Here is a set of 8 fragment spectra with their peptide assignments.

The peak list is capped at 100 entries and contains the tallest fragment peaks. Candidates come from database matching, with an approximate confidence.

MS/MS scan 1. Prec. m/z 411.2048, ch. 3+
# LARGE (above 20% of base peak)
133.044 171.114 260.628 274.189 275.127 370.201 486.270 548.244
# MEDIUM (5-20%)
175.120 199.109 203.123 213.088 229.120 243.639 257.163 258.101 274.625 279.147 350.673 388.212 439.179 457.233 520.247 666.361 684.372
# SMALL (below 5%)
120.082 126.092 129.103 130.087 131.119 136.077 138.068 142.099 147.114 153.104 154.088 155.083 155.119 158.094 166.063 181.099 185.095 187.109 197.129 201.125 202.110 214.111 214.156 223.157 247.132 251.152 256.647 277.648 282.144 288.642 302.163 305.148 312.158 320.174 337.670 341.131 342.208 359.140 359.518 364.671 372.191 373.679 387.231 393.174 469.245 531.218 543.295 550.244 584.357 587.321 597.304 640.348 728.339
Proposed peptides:
  HHIC[Carbamidomethyl]PTPDVR (0.99)
Peak annotations:
- y1, 175.120
- y2, 274.189
- y4, 486.270
- y4(2+), 243.639
- y5, 587.321
- y6, 684.372
- b2, 275.127
- b2(2+), 138.068
- b3, 388.212
- b4, 548.244
- b4(2+), 274.625
- b6(2+), 373.679
- y1-17, 158.094
- y2-17, 257.163
- y3-17, 372.191
- y4-17, 469.245
- y6-18, 666.361
- b3-18, 370.201
- b6-18, 728.339
- b6-18(2+), 364.671
- b9-18(2+), 520.247
- a2, 247.132
- int. PT-28, 171.114
- int. PT-18, 181.099
- int. PD-28, 185.095
- int. PT, 199.109
- int. PD, 213.088
- int. HI-28, 223.157
- int. HI, 251.152
- int. PDV, 312.158
- int. C[Carbamidomethyl]PT-18, 341.131
- int. C[Carbamidomethyl]PT, 359.140
- imm(C(cam)), 133.044

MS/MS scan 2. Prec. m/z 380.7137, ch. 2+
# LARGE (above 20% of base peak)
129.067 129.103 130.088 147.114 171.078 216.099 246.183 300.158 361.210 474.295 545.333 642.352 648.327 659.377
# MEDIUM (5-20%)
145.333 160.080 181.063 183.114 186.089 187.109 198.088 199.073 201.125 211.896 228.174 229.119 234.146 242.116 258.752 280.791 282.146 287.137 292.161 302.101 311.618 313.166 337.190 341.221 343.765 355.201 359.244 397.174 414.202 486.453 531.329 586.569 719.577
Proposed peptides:
  TNALDVK (0.99)
Peak annotations:
- y1, 147.114
- y2, 246.183
- y3, 361.210
- y4, 474.295
- y5, 545.333
- y6, 659.377
- b2, 216.099
- b3, 287.137
- y1-18, 129.103
- y1-17, 130.088
- y2-18, 228.174
- y6-17, 642.352
- b2-18, 198.088
- b2-17, 199.073
- int. NA, 186.089
- int. LD-28, 201.125
- int. LD, 229.119
- int. ALD, 300.158
- int. NALD, 414.202

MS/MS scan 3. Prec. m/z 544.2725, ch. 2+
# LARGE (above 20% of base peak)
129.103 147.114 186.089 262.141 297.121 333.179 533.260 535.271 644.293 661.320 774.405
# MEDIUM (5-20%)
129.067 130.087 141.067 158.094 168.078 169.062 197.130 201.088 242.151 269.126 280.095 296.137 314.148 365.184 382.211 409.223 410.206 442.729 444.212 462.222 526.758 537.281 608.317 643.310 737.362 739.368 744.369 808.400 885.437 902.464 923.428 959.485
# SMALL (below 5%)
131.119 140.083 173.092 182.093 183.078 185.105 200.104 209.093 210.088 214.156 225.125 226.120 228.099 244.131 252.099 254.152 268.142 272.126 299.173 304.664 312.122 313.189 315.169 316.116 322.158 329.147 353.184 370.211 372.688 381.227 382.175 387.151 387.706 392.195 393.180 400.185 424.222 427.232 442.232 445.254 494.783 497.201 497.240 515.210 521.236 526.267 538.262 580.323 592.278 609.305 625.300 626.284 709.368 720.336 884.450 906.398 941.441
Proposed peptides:
  QGQLQAEADK (0.99)
Peak annotations:
- y1, 147.114
- y2, 262.141
- y3, 333.179
- y4, 462.222
- y5, 533.260
- y6, 661.320
- y7, 774.405
- y7(2+), 387.706
- y8, 902.464
- y9, 959.485
- b2, 186.089
- b3, 314.148
- b4, 427.232
- b9, 941.441
- y1-18, 129.103
- y1-17, 130.087
- y2-18, 244.131
- y3-18, 315.169
- y4-18, 444.212
- y6-18, 643.310
- y6-17, 644.293
- y6-18(2+), 322.158
- y8-18, 884.450
- y8-17, 885.437
- y8-18(2+), 442.729
- b2-18, 168.078
- b2-17, 169.062
- b3-18, 296.137
- b3-17, 297.121
- b4-18, 409.223
- b4-17, 410.206
- b5-18, 537.281
- b5-17, 538.262
- b6-18, 608.317
- b6-17, 609.305
- b7-18, 737.362
- b8-18, 808.400
- b9-18, 923.428
- a2, 158.094
- parent-18(2+), 535.271
- int. AE-28, 173.092
- int. AE-18, 183.078
- int. QA, 200.104
- int. AE, 201.088
- int. QL-28, 214.156
- int. QL, 242.151
- int. AEA, 272.126
- int. GQL, 299.173
- int. LQA, 313.189
- int. EAD, 316.116
- int. QAE, 329.147
- int. QLQ, 370.211
- int. AEAD, 387.151
- int. QAEA, 400.185
- int. LQAE, 442.232

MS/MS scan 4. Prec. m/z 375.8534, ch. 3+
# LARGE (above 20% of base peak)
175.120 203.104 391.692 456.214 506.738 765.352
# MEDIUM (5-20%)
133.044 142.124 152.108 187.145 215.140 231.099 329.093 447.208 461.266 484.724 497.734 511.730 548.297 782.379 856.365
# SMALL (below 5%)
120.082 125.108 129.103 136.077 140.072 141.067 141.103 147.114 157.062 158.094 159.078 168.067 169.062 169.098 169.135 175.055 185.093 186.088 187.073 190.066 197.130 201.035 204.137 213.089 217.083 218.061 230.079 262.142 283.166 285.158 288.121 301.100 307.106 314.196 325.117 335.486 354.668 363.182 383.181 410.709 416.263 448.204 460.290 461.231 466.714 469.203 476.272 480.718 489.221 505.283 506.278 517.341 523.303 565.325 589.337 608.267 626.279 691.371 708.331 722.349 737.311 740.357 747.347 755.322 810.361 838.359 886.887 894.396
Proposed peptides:
  LTEGC[Carbamidomethyl]SFRR (0.99)
Peak annotations:
- y1, 175.120
- y4, 565.325
- y4(2+), 283.166
- y5(2+), 363.182
- y6, 782.379
- y6(2+), 391.692
- y7(2+), 456.214
- y8(2+), 506.738
- b2, 215.140
- y1-17, 158.094
- y2-17, 314.196
- y3-17, 461.266
- y4-17, 548.297
- y5-17, 708.331
- y5-17(2+), 354.668
- y6-17, 765.352
- y6-17(2+), 383.181
- y7-17, 894.396
- y7-18(2+), 447.208
- y8-18(2+), 497.734
- b2-18, 197.130
- a2, 187.145
- int. EG-28, 159.078
- int. EG-18, 169.062
- int. EG, 187.073
- int. GC[Carbamidomethyl]-28, 190.066
- int. TE-28, 203.104
- int. TE-18, 213.089
- int. GC[Carbamidomethyl], 218.061
- int. TE, 231.099
- int. TEG, 288.121
- imm(F), 120.082
- imm(C(cam)), 133.044

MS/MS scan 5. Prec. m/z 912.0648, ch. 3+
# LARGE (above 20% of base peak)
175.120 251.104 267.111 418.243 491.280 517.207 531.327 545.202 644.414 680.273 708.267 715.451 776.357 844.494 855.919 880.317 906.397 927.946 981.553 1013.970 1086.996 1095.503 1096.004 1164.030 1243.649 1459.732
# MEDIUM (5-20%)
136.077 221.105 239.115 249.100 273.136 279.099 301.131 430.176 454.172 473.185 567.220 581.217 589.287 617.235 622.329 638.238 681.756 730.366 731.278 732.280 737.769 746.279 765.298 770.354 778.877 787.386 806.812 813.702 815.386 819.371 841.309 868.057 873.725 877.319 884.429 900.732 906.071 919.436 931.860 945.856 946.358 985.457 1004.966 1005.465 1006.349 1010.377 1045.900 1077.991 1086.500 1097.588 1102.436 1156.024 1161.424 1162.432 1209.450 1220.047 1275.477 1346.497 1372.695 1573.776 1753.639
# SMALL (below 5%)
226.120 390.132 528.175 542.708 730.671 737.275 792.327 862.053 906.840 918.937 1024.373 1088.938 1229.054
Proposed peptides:
  DYEHYGDSGHNSEFDHEAILGSVR (0.99)
Peak annotations:
- y1, 175.120
- y4, 418.243
- y5, 531.327
- y6, 644.414
- y7, 715.451
- y8, 844.494
- y9, 981.553
- y9(2+), 491.280
- y11, 1243.649
- y11(2+), 622.329
- y12, 1372.695
- y13, 1459.732
- y13(2+), 730.366
- y14, 1573.776
- y14(2+), 787.386
- y15(2+), 855.919
- y16(2+), 884.429
- y17(2+), 927.946
- y18(2+), 985.457
- y19(2+), 1013.970
- y20(2+), 1095.503
- y21(2+), 1164.030
- y21(3+), 776.357
- y22(3+), 819.371
- y23(3+), 873.725
- b2, 279.099
- b4, 545.202
- b5, 708.267
- b7, 880.317
- b9, 1024.373
- b10, 1161.424
- b10(2+), 581.217
- b11, 1275.477
- b11(2+), 638.238
- b12(2+), 681.756
- b13(2+), 746.279
- b15, 1753.639
- b15(2+), 877.319
- b16(2+), 945.856
- b17(2+), 1010.377
- b18(2+), 1045.900
- b19(2+), 1102.436
- y14-17(2+), 778.877
- y17-18(2+), 918.937
- y17-17(2+), 919.436
- y19-18(2+), 1004.966
- y19-17(2+), 1005.465
- y20-18(2+), 1086.500
- y20-17(2+), 1086.996
- y22-17(2+), 1220.047
- b3-18, 390.132
- b13-18(2+), 737.275
- b13-17(2+), 737.769
- a2, 251.104
- a4, 517.207
- a5, 680.273
- parent-18(3+), 906.071
- parent-17(3+), 906.397
- int. EH-28, 239.115
- int. EH-18, 249.100
- int. EH, 267.111
- int. HY-28, 273.136
- int. HY, 301.131
- int. YEH, 430.176
- imm(Y), 136.077
- b16(2+) 13C, 946.358
- y20(2+) 13C, 1096.004
- b10 13C, 1162.432

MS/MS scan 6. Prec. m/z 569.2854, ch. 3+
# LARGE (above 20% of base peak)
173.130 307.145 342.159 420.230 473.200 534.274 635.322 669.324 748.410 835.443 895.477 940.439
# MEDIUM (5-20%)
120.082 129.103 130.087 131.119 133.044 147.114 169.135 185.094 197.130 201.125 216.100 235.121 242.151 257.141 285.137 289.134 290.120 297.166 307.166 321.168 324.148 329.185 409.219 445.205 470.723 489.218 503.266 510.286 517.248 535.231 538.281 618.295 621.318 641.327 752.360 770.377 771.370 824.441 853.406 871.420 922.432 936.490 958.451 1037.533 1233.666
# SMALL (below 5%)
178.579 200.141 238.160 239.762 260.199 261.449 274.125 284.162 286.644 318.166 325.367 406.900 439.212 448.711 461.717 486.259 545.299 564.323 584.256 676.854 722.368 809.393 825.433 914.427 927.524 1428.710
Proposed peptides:
  MGFHPVTTSITNLC[Carbamidomethyl]K (0.99)
Peak annotations:
- y1, 147.114
- y2, 307.145
- y3, 420.230
- y4, 534.274
- y5, 635.322
- y5(2+), 318.166
- y6, 748.410
- y7, 835.443
- y8, 936.490
- y9, 1037.533
- y11, 1233.666
- b4, 473.200
- b6, 669.324
- b7, 770.377
- b8, 871.420
- b9, 958.451
- y1-18, 129.103
- y1-17, 130.087
- y2-18, 289.134
- y2-17, 290.120
- y4-17, 517.248
- y5-17, 618.295
- y7-18(2+), 409.219
- y12-18(2+), 676.854
- b7-18, 752.360
- b8-18, 853.406
- b9-18, 940.439
- b9-18(2+), 470.723
- b14-18(2+), 771.370
- a4, 445.205
- a6, 641.327
- int. PV-28, 169.135
- int. VT-28, 173.130
- int. PV, 197.130
- int. VT, 201.125
- int. TN, 216.100
- int. HP, 235.121
- int. FH-28, 257.141
- int. LC[Carbamidomethyl], 274.125
- int. FH, 285.137
- int. ITN, 329.185
- int. GFH, 342.159
- int. GFHP, 439.212
- int. PVTTS, 486.259
- int. TNLC[Carbamidomethyl], 489.218
- imm(F), 120.082
- imm(C(cam)), 133.044

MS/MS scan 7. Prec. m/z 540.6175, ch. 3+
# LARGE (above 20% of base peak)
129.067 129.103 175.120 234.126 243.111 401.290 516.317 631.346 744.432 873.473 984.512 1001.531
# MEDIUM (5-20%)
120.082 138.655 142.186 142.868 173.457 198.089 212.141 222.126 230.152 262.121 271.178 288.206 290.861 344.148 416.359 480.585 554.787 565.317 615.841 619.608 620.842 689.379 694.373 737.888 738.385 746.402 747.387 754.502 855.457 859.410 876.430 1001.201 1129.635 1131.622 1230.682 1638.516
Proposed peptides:
  GANFTKQELDDILR (0.99)
Peak annotations:
- y1, 175.120
- y2, 288.206
- y3, 401.290
- y4, 516.317
- y5, 631.346
- y6, 744.432
- y7, 873.473
- y8, 1001.531
- y9, 1129.635
- y9(2+), 565.317
- y10, 1230.682
- y10(2+), 615.841
- y11(2+), 689.379
- y12(2+), 746.402
- b2, 129.067
- b3, 243.111
- b7, 747.387
- b8, 876.430
- y2-17, 271.178
- y7-18, 855.457
- y8-17, 984.512
- y12-17(2+), 737.888
- b8-17, 859.410
- int. TK-18, 212.141
- int. TK, 230.152
- int. NF-28, 234.126
- int. NF, 262.121
- int. LDD, 344.148
- imm(F), 120.082
- y12-17(2+) 13C, 738.385

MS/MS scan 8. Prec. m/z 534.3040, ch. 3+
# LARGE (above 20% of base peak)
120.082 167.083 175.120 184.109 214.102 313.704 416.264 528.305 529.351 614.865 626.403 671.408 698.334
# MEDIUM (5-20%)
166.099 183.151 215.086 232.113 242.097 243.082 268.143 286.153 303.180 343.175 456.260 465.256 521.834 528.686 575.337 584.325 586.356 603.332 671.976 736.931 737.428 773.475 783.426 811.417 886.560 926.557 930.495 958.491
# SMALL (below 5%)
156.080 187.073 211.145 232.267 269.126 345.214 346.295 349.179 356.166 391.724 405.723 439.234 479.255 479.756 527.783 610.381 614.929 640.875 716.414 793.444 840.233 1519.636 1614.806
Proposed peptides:
  QMLGERLFPLIQR (0.99)
Peak annotations:
- y1, 175.120
- y2, 303.180
- y3, 416.264
- y4, 529.351
- y5, 626.403
- y5(2+), 313.704
- y6, 773.475
- y7, 886.560
- y8(2+), 521.834
- y9(2+), 586.356
- y10(2+), 614.865
- y11(2+), 671.408
- y12(2+), 736.931
- y2-17, 286.153
- b2-18, 242.097
- b2-17, 243.082
- b3-17, 356.166
- b6-17, 698.334
- b6-18(2+), 349.179
- b7-17, 811.417
- b7-18(2+), 405.723
- b8-17, 958.491
- b8-18(2+), 479.255
- b9-18(2+), 527.783
- b10-18(2+), 584.325
- b11-18(2+), 640.875
- a2, 232.113
- parent-18(3+), 528.305
- int. PL-28, 183.151
- int. GE, 187.073
- int. PL, 211.145
- int. GER, 343.175
- int. LGER, 456.260
- imm(F), 120.082
- y12(2+) 13C, 737.428

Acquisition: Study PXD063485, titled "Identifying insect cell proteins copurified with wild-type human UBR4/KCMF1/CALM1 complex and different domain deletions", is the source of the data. Sample origin: Trichoplusia ni. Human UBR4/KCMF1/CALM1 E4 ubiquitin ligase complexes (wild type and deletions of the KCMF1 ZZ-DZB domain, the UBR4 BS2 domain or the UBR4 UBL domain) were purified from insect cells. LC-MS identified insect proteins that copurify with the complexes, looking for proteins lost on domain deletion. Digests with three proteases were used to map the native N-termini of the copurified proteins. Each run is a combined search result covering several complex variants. The sample: strain: High Five cells; material: purified recombinant human UBR4/KCMF1/CALM1 complex with copurified insect proteins; extract: HisTrap affinity and size-exclusion purification. Proteolysis was carried out with trypsin. The measurements used Orbitrap Exploris 480 as the mass spectrometer and HCD for fragmentation.